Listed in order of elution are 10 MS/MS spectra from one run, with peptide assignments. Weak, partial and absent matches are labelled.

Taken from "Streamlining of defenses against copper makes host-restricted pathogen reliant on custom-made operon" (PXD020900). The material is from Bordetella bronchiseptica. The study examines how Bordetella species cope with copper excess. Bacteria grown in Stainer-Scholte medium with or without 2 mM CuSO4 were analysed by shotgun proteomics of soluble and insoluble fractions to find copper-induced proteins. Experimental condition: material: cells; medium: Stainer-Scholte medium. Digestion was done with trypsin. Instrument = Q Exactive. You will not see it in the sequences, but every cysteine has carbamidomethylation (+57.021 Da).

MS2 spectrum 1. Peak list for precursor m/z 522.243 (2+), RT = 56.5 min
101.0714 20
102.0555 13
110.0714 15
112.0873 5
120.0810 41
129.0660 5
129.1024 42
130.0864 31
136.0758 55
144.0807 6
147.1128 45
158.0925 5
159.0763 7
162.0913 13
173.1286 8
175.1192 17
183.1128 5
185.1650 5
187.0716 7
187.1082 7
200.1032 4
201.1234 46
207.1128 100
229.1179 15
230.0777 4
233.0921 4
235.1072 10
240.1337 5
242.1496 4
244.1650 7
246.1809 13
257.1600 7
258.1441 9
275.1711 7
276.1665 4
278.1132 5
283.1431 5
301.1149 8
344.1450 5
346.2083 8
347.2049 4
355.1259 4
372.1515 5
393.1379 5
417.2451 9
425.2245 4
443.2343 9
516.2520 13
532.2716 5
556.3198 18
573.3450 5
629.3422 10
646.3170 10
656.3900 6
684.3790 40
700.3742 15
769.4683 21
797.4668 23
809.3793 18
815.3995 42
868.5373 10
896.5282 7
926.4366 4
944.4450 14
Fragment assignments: 147.1128 is y1; 275.1711 is y2; 346.2083 is y3; 417.2451 is y4; 532.2716 is y5; 646.3170 is y6; 809.3793 is y7; 235.1072 is b2; 129.1024 is y1-H2O; 130.0864 is y1-NH3; 257.1600 is y2-H2O; 258.1441 is y2-NH3; 207.1128 is a2; 301.1149 is int NDA; 372.1515 is int NDAA; 393.1379 is int YND; 101.0714 is imm Q; 120.0810 is imm F; 136.0758 is imm Y
First choice: SFYNDAAQK [99%]
Elemental formula: C46H66N12O16
Theoretical neutral mass: 1042.4720 Da
From protein: Universal stress family protein (L490_4361, A0ABR4RLR1)
Observed mass: 1042.471 Da
Probably co-isolated: RNATLQLVK (2+, m/z 521.82): 246.1809 is y2; 443.2343 is b4; 556.3198 is b5; 684.3790 is b6; 797.4668 is b7; 896.5282 is b8

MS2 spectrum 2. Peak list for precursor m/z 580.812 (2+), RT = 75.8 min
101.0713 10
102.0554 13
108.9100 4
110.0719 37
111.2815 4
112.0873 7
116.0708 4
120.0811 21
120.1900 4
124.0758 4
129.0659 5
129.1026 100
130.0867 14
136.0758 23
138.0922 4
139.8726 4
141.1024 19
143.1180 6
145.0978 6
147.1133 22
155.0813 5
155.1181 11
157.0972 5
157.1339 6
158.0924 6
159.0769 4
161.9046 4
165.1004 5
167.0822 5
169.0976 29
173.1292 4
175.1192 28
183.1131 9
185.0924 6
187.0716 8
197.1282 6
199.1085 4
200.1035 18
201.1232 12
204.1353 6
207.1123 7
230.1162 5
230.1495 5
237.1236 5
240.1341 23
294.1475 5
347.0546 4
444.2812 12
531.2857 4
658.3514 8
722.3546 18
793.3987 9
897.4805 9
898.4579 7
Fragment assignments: none made
First choice: unassigned
Observed mass: 1159.609 Da

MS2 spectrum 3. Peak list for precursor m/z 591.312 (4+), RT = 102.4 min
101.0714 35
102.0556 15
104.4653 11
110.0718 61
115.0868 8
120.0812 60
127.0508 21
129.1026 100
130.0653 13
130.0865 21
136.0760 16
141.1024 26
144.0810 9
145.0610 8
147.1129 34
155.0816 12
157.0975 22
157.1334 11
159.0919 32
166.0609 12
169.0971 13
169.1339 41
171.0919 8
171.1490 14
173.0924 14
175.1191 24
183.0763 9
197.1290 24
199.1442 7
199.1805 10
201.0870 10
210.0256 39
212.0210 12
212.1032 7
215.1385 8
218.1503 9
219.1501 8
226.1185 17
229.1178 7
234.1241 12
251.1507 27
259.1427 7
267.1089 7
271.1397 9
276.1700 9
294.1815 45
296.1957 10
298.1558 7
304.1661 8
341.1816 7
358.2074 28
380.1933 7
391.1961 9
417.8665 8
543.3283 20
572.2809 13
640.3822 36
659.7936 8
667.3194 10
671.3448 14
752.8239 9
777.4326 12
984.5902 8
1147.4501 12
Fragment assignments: 175.1191 is y1; 276.1700 is y2; 543.3283 is y5; 640.3822 is y6; 777.4326 is y7; 251.1507 is b2; 380.1933 is b3; 667.3194 is b5; 259.1427 is y2-NH3; 358.2074 is y3-NH3; 101.0714 is imm Q; 102.0556 is imm E; 110.0718 is imm H; 159.0919 is imm W
First choice: LHETWLQAQVNHQHPPAVTR [90%]
Elemental formula: C105H160N34O29
Theoretical neutral mass: 2361.2090 Da
From protein: 33 kDa chaperonin (hslO, A0ABR4RIK2)
Observed mass: 2361.219 Da

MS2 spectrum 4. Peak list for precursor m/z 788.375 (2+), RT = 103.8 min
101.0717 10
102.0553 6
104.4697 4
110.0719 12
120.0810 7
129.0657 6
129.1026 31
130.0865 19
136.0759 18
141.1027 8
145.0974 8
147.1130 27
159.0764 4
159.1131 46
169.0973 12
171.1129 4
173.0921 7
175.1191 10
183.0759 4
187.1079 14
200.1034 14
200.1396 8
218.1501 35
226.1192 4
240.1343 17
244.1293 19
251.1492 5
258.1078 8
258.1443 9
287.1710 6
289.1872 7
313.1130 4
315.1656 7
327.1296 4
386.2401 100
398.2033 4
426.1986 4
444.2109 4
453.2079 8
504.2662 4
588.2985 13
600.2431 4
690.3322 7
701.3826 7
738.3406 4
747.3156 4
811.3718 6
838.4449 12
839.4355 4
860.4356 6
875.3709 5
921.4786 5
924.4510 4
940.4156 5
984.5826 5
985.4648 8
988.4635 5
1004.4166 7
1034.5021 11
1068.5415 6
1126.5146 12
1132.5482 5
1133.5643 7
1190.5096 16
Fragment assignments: 147.1130 is y1; 218.1501 is y2; 289.1872 is y3; 386.2401 is y4; 588.2985 is y6; 701.3826 is y7; 838.4449 is y8; 1132.5482 is y10; 187.1079 is b2; 244.1293 is b3; 315.1656 is b4; 444.2109 is b5; 875.3709 is b8; 988.4635 is b9; 1190.5096 is b11; 129.1026 is y1-H2O; 130.0865 is y1-NH3; 200.1396 is y2-H2O; 921.4786 is y9-CH4SO; 1068.5415 is y10-CH4SO; 169.0973 is b2-H2O; 226.1192 is b3-H2O; 426.1986 is b5-H2O; 811.3718 is b8-CH4SO; 1126.5146 is b11-CH4SO; 159.1131 is a2; 287.1710 is a4; 101.0717 is int GA-CO; 129.0657 is int GA; 240.1343 is int PAA; 251.1492 is int HI; 258.1078 is int GAE; 453.2079 is int HISD; 102.0553 is imm E; 110.0719 is imm H; 120.0810 is imm F
First choice: SVGAEFM(+15.99)HISDPAAK [99%]
Elemental formula: C68H106N18O23S
Theoretical neutral mass: 1574.7399 Da
From protein: oxoglutarate dehydrogenase (succinyl-transferring) (sucA, A0ABR4RIU2)
Observed mass: 1574.735 Da

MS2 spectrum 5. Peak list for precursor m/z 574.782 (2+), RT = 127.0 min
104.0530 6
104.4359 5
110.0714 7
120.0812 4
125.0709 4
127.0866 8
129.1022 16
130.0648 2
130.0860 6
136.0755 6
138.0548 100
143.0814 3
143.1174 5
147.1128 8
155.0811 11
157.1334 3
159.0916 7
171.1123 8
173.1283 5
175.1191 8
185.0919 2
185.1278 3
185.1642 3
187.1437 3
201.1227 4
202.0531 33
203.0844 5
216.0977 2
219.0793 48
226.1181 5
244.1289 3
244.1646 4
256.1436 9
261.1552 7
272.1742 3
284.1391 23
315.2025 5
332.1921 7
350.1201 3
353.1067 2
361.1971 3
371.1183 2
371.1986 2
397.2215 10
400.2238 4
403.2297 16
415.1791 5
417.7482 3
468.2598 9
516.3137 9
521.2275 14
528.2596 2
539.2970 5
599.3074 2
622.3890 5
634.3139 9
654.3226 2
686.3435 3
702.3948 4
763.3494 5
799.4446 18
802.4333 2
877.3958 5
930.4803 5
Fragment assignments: 147.1128 is y1; 261.1552 is y2; 332.1921 is y3; 403.2297 is y4; 516.3137 is y5; 702.3948 is y6; 799.4446 is y7; 400.2238 is y7^2; 930.4803 is y8; 219.0793 is b2; 350.1201 is b3; 129.1022 is y1-H2O; 130.0860 is y1-NH3; 244.1289 is y2-NH3; 155.0811 is b2-CH4SO; 397.2215 is int PWI; 415.1791 is int MPW; 468.2598 is int PWIA; 528.2596 is int MPWI; 539.2970 is int PWIAA; 104.0530 is imm M; 159.0916 is imm W
First choice: AM(+15.99)MPWIAANK [99%]
Elemental formula: C51H81N13O13S2
Theoretical neutral mass: 1147.5518 Da
From protein: Ketol-acid reductoisomerase (NADP(+)) (ilvC, Q7WCP6)
Observed mass: 1147.549 Da

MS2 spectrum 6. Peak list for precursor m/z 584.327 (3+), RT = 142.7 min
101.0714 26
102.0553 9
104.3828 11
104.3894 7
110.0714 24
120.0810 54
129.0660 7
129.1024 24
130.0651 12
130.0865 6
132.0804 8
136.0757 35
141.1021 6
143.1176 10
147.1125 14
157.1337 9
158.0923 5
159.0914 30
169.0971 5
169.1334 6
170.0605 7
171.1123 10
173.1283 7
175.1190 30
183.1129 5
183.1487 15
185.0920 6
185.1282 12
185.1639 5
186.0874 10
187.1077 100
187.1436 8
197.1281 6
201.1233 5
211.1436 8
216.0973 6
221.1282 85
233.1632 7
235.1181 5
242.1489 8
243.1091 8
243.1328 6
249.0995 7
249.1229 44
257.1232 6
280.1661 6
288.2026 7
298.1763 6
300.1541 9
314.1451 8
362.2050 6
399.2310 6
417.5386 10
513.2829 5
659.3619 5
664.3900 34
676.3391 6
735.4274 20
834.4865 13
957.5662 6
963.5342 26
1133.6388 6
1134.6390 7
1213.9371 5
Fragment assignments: 175.1190 is y1; 288.2026 is y2; 664.3900 is y6; 735.4274 is y7; 834.4865 is y8; 963.5342 is y9; 1133.6388 is y11; 249.1229 is b2; 362.2050 is b3; 158.0923 is y1-NH3; 221.1282 is a2; 242.1489 is int IAG; 243.1091 is int GQG; 257.1232 is int AGQ; 300.1541 is int GIE; 314.1451 is int AGQG; 101.0714 is imm Q; 102.0553 is imm E; 110.0714 is imm H; 120.0810 is imm F; 1134.6390 is y11 M+1
First choice: TFIAGQGIEVAPHAAIR [99%]
Elemental formula: C79H127N23O22
Theoretical neutral mass: 1749.9526 Da
From protein: N5-carboxyaminoimidazole ribonucleotide synthase (purK, A0ABR4R8L6)
Observed mass: 1749.959 Da

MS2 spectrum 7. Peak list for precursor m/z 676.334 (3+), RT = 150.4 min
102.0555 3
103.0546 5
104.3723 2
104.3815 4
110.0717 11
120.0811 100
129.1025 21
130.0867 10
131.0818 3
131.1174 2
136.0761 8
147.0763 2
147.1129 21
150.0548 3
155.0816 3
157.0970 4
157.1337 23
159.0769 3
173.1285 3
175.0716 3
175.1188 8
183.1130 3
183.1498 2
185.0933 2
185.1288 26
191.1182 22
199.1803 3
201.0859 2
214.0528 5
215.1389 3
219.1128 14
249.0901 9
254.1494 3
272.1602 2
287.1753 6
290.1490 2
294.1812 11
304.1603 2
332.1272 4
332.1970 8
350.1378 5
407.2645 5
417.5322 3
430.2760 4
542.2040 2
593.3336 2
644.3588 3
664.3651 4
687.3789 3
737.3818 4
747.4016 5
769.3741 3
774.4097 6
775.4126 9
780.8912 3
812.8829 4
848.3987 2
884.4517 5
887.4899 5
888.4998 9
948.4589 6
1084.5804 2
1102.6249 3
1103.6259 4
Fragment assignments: 147.1129 is y1; 294.1812 is y2; 407.2645 is y3; 593.3336 is y5; 664.3651 is y6; 948.4589 is y8; 769.3741 is y15^2; 812.8829 is y16^2; 848.3987 is y17^2; 185.1288 is b2; 332.1970 is b3; 129.1025 is y1-H2O; 130.0867 is y1-NH3; 747.4016 is y7-CH4SO; 1084.5804 is y10-CH4SO; 780.8912 is y16-CH4SO^2; 157.1337 is a2; 131.0818 is int AS-CO; 147.0763 is int SS-CO; 159.0769 is int AS; 175.0716 is int SS; 191.1182 is int AF-CO; 219.1128 is int AF; 290.1490 is int AFA; 102.0555 is imm E; 110.0717 is imm H; 120.0811 is imm F
First choice: LAFASSGSGTSIHM(+15.99)AGELFK [99%]
Elemental formula: C89H139N23O29S
Theoretical neutral mass: 2025.9830 Da
From protein: Tripartite tricarboxylate transporter family receptor (L490_1500, A0ABR4R8Y7)
Observed mass: 2025.980 Da

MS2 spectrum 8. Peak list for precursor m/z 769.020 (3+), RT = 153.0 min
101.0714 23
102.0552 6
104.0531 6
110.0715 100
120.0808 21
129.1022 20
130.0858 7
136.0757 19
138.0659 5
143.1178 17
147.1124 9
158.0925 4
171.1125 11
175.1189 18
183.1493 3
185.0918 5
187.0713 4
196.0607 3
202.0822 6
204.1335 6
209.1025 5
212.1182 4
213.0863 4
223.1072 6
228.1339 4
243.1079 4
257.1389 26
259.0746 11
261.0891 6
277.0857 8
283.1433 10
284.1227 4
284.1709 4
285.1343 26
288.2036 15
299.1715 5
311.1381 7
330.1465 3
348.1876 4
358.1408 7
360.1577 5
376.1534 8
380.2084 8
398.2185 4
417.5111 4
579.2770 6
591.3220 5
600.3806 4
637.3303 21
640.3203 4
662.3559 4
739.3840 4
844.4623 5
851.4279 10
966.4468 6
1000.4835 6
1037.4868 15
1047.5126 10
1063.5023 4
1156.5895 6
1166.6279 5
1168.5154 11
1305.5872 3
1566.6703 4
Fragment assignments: 175.1189 is y1; 288.2036 is y2; 637.3303 is y5; 851.4279 is y7; 966.4468 is y8; 1037.4868 is y9; 1168.5154 is y10; 1305.5872 is y11; 1566.6703 is y13; 285.1343 is b2; 398.2185 is b3; 640.3203 is b5; 739.3840 is b6; 158.0925 is y1-NH3; 380.2084 is b3-H2O; 257.1389 is a2; 187.0713 is int AD; 228.1339 is int LN; 243.1079 is int NQ; 101.0714 is imm Q; 102.0552 is imm E; 104.0531 is imm M; 110.0715 is imm H; 120.0808 is imm F; 136.0757 is imm Y
First choice: HFLNQVCTHMADVDYGEIR [99%]
Elemental formula: C99H149N29O31S2
Theoretical neutral mass: 2304.0416 Da
From protein: ABC transporter, ATP-binding protein YbiT (L490_2851, A0ABR4RD17)
Observed mass: 2304.038 Da

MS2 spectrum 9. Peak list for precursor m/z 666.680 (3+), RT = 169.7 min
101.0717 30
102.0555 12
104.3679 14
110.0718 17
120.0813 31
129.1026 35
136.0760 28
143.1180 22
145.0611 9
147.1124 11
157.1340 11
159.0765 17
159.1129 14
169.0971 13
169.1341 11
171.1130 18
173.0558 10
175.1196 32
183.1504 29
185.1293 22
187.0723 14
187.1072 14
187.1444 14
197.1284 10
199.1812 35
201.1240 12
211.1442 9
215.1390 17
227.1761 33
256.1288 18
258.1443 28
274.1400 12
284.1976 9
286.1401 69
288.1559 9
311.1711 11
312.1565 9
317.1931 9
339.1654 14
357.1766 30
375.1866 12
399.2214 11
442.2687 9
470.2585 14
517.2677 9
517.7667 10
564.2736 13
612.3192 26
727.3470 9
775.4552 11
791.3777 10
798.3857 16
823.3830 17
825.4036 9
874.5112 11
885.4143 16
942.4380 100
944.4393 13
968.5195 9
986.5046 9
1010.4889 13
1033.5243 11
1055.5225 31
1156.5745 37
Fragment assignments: 175.1196 is y1; 317.1931 is y3; 612.3192 is y6; 727.3470 is y7; 798.3857 is y8; 885.4143 is y9; 942.4380 is y10; 1055.5225 is y11; 1156.5745 is y12; 173.0558 is b2; 286.1401 is b3; 399.2214 is b4; 470.2585 is b5; 145.0611 is a2; 258.1443 is a3; 442.2687 is a5; 256.1288 is int VSS-H2O; 274.1400 is int VSS; 284.1976 is int GIL; 288.1559 is int SVT; 375.1866 is int SSVT; 110.0718 is imm H
First choice: DGILAVSSVTLGSADASHAAR [99%]
Elemental formula: C83H140N26O31
Theoretical neutral mass: 1997.0178 Da
From protein: N5-carboxyaminoimidazole ribonucleotide synthase (purK, A0A0H3LPK0)
Observed mass: 1997.018 Da

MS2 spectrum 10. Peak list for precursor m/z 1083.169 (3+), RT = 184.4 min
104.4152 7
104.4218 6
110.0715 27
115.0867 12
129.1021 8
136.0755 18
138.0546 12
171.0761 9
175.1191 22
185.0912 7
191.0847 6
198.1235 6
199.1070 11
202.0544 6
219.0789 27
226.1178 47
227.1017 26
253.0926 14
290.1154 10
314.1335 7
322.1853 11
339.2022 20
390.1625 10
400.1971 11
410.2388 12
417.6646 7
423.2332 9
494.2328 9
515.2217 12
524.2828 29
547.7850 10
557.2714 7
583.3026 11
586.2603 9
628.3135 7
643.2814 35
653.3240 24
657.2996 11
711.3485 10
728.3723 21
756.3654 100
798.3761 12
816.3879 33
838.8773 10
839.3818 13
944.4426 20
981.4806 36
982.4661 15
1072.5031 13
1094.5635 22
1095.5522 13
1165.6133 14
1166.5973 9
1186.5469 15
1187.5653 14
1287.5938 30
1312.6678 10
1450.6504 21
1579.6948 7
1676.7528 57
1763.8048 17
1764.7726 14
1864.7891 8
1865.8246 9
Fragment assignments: 175.1191 is y1; 322.1853 is y2; 423.2332 is y3; 524.2828 is y4; 653.3240 is y5; 816.3879 is y6; 944.4426 is y7; 1072.5031 is y8; 1186.5469 is y9; 1287.5938 is y10; 1450.6504 is y11; 1579.6948 is y12; 1676.7528 is y13; 838.8773 is y13^2; 1763.8048 is y14; 400.1971 is b3; 515.2217 is b4; 586.2603 is b5; 643.2814 is b6; 756.3654 is b7; 981.4806 is b9; 1094.5635 is b10; 547.7850 is b10^2; 1165.6133 is b11; 583.3026 is b11^2; 798.3761 is y6-H2O; 728.3723 is a7; 185.0912 is int SP; 191.0847 is int AM(+15.99)-CO; 198.1235 is int PQ-CO; 199.1070 is int PE-CO; 219.0789 is int AM(+15.99); 226.1178 is int PQ; 227.1017 is int PE; 253.0926 is int HD; 290.1154 is int AM(+15.99)A; 314.1335 is int SPE; 339.2022 is int LPQ; 390.1625 is int PEY; 410.2388 is int PQIA; 557.2714 is int PQIAM(+15.99); 628.3135 is int PQIAM(+15.99)A; 110.0715 is imm H; 136.0755 is imm Y; 839.3818 is y13^2 M+1
First choice: VYHDAGLPQIAM(+15.99)ATSPEYTNQQYETTFR [99%]
Elemental formula: C143H211N37O48S
Theoretical neutral mass: 3246.4928 Da
From protein: Receptor family ligand-binding protein (L490_1822, A0ABR4RCL6)
Observed mass: 3246.485 Da